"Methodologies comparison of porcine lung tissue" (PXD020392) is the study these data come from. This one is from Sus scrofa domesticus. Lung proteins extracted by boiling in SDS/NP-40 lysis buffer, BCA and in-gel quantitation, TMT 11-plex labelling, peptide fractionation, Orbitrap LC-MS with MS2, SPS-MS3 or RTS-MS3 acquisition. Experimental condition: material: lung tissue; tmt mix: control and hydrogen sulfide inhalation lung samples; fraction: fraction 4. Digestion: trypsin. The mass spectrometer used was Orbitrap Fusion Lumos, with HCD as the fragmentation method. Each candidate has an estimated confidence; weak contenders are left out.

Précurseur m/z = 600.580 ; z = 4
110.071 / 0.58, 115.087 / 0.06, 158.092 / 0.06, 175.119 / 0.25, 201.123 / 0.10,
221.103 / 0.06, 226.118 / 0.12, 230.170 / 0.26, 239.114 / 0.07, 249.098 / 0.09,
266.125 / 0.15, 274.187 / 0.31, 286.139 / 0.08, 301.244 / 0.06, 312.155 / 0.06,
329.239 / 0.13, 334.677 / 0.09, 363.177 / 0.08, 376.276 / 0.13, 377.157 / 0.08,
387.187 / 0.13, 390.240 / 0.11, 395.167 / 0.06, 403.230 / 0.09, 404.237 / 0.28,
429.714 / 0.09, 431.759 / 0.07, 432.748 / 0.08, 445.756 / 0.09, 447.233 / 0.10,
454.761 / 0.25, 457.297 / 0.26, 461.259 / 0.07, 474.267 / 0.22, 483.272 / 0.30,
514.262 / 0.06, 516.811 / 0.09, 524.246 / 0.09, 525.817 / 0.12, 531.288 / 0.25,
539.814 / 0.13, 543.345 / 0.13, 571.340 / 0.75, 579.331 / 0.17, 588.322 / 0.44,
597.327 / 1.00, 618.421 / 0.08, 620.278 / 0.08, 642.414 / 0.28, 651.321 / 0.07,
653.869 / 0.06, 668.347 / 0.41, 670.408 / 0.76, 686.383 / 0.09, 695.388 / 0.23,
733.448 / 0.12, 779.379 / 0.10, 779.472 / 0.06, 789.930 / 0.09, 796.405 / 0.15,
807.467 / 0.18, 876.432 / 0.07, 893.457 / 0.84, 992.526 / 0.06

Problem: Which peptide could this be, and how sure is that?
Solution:
#1 [TMT6plex]-VQNVHTGLDLTVPQHQEVR, 99%

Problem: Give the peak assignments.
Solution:
175.119  y1
274.187  y2
403.230  y3
531.288  y4
668.347  y5
334.677  y5(2+)
796.405  y6
893.457  y7
447.233  y7(2+)
992.526  y8
329.239  b1
457.297  b2
571.340  b3
670.408  b4
807.467  b5
404.237  b5(2+)
454.761  b6(2+)
483.272  b7(2+)
539.814  b8(2+)
597.327  b9(2+)
653.869  b10(2+)
158.092  y1-NH3
514.262  y4-NH3
651.321  y5-NH3
779.379  y6-NH3
876.432  y7-NH3
445.756  b6-H2O(2+)
474.267  b7-H2O(2+)
588.322  b9-H2O(2+)
695.388  b11-H2O(2+)
301.244  a1
543.345  a3
642.414  a4
779.472  a5
201.123  internal TV
221.103  internal HT-H2O
226.118  internal PQ
239.114  internal HT
266.125  internal QH
286.139  internal GLD
363.177  internal PQH
377.157  internal HQE-H2O
387.187  internal TGLD
395.167  internal HQE
620.278  internal PQHQE
110.071  imm H
230.170  whole tag

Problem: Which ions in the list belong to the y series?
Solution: y1, y2, y3, y4, y5, y6, y7 and y8.